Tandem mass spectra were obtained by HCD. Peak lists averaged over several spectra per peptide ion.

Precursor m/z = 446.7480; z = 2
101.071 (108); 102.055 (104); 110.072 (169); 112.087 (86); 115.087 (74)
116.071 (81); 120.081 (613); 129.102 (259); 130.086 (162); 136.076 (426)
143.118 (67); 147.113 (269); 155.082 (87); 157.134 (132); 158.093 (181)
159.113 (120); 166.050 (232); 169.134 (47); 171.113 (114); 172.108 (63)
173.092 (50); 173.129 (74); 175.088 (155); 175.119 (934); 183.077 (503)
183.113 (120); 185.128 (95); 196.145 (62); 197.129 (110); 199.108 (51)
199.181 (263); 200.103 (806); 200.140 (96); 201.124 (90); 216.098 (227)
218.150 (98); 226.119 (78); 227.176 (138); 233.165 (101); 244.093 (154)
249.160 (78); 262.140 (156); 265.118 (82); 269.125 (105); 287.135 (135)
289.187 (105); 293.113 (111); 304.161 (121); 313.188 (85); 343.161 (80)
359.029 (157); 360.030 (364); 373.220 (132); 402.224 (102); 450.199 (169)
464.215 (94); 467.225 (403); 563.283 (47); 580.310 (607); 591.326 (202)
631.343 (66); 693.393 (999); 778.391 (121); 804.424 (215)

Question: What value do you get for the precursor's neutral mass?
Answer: In daltons, 891.481, from (m/z − 1.00728) × 2.

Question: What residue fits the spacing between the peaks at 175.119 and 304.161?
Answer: Gap 129.042: glutamate (E), residue mass 129.043.

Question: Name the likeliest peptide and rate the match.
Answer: AQLLYER
Confidence: 99%

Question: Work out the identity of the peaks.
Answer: 101.071: imm(Q), 102.055: imm(E), 112.087: imm(R-NH3), 136.076: imm(Y), 158.093: y1-NH3, 172.108: a2, 175.119: y1, 183.077: b2-NH3, 199.181: int(LL-CO), 200.103: b2, 227.176: int(LL), 265.118: int(YE-CO), 287.135: y2-NH3, 293.113: int(YE), 304.161: y2, 313.188: b3, 402.224: y6-H2O²⁺, 450.199: y3-NH3, 467.225: y3, 563.283: y4-NH3, 580.310: y4, 693.393: y5, 804.424: y6-NH3

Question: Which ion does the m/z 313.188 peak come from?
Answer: The identity of the m/z 313.188 peak is b3: the first 3 residues (AQL), charge 1+.